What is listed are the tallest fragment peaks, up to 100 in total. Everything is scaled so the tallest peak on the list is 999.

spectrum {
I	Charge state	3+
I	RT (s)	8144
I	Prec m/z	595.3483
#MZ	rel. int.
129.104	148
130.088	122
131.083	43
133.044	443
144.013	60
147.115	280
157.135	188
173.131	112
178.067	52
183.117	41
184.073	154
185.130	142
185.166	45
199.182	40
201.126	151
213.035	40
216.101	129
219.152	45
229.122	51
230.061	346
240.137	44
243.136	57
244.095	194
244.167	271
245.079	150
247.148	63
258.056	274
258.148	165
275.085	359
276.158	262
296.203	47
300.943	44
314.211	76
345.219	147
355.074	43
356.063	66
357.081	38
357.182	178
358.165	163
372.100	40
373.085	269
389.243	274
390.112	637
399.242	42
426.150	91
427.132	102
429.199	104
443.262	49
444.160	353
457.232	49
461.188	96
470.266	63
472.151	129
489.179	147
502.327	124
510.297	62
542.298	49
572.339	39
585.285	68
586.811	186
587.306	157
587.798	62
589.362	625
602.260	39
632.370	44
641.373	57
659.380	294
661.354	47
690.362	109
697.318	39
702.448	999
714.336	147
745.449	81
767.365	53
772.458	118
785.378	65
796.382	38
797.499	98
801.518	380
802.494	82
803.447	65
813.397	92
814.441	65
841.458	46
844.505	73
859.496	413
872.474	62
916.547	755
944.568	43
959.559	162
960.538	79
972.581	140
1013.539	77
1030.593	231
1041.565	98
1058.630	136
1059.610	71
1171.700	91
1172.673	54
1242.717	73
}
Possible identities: {"LADELALVDVLEDKLK": "possible", "LADELALVDVIEDKLK": "possible"}
The sequence fits with Ile and with Leu.
Precursor neutral mass: 1783.023 Da
Peak labels (top candidate):
  129.104 y(1)-H2O
  130.088 y(1)-NH3
  147.115 y(1)
  157.135 a(2)
  185.130 b(2)
  429.199 b(4)
  632.370 y(5)
  745.449 y(6)
  844.505 y(7)
  959.559 y(8)
  1041.565 y(9)-NH3
  1058.630 y(9)
  1171.700 y(10)
  1242.717 y(11)

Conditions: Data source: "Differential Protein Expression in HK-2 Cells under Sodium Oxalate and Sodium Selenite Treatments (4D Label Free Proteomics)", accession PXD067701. The sample is from Homo sapiens. Recorded for this sample: strain: HK-2; material: cells. Enzymatic digestion was performed using trypsin. Mass spectrometer: Q Exactive. Fragmentation method: HCD.